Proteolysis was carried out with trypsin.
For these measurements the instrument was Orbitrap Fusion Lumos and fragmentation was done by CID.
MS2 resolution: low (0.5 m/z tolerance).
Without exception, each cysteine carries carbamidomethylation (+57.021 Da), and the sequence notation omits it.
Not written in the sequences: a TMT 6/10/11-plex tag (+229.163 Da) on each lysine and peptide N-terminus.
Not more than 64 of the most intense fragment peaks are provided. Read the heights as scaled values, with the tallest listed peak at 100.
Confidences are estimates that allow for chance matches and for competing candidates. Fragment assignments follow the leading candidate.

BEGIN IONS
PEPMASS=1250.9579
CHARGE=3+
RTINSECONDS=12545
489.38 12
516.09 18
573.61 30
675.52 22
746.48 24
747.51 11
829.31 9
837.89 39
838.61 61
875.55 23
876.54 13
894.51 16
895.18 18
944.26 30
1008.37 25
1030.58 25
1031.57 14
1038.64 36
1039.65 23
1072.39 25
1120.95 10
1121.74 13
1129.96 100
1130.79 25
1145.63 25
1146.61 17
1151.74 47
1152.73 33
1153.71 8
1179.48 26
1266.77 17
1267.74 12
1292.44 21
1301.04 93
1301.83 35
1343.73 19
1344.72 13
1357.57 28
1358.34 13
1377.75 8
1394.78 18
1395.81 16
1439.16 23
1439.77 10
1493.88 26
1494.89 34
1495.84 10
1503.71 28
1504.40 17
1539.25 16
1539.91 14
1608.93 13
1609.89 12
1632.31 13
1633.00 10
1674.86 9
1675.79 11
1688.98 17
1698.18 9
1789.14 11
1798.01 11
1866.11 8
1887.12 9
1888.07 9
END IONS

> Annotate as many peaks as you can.
y2 (489.38); y4 (675.52); y5 (746.48); y6 (875.55); y7 (1038.64); y8 (1151.74); y9 (1266.77); y10 (1394.78); y11 (1493.88); y12 (1608.93); b7 (1030.58); b7++ (516.09); b8 (1145.63); b8++ (573.61); b10 (1343.73); b13 (1674.86); b13++ (837.89); b14++ (894.51); b15 (1887.12); b15++ (944.26); b16++ (1008.37); b17++ (1072.39); b18++ (1129.96); b19++ (1179.48); b21++ (1301.04); b22++ (1357.57); b23++ (1439.16); y10-NH3 (1377.75); y5 13C (747.51); y6 13C (876.54); b7 13C (1031.57); y7 13C (1039.65); b8 13C (1146.61); y8 13C (1152.73); y9 13C (1267.74); b10 13C (1344.72); y10 13C (1395.81); y12 13C (1609.89); b13 13C (1675.79); b15 13C (1888.07)

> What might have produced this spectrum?
#1 QGTRENDDVVSEDLVQQDVQDLYEAGELK (confidence 99%)

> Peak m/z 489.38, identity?
m/z 489.38, ion y2, the last 2 residues (LK), charge 1+.

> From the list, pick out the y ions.
y2, y4, y5, y6, y7, y8, y9, y10, y11 and y12.

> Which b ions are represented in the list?
b7, b8, b10, b13, b14, b15, b16, b17, b18, b19, b21, b22 and b23.

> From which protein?
Annexin A6 (Anxa6, P48037), residues 163 to 191; the same sequence is also encoded elsewhere (other genes: 1).